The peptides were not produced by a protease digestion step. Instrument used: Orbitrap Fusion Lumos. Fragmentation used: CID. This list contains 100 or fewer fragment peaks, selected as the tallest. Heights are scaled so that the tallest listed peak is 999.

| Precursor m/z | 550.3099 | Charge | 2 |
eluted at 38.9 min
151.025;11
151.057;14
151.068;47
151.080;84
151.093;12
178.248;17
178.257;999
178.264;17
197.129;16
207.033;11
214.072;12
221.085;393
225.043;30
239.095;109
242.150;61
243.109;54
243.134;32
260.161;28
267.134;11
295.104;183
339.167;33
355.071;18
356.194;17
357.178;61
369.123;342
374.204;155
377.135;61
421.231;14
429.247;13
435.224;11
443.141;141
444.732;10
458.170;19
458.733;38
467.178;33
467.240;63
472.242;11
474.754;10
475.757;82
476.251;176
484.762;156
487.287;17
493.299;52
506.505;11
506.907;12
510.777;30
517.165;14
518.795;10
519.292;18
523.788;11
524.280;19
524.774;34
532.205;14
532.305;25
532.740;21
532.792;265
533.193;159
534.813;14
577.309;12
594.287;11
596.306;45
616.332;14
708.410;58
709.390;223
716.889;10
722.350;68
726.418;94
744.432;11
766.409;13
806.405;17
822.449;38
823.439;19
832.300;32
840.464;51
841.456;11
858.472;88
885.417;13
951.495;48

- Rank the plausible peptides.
  QLNKEINQL, 99%

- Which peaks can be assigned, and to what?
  [(242.150, "b2"), (243.134, "y2-NH3"), (260.161, "y2"), (339.167, "b3-NH3"), (356.194, "b3"), (357.178, "y3-NH3"), (374.204, "y3"), (421.231, "y7-NH3^2"), (475.757, "b8-H2O^2"), (476.251, "b8-NH3^2"), (484.762, "b8^2"), (487.287, "y4"), (596.306, "b5-NH3"), (616.332, "y5"), (708.410, "b6-H2O"), (709.390, "b6-NH3"), (726.418, "b6"), (744.432, "y6"), (822.449, "b7-H2O"), (823.439, "b7-NH3"), (840.464, "b7"), (858.472, "y7"), (951.495, "b8-NH3")]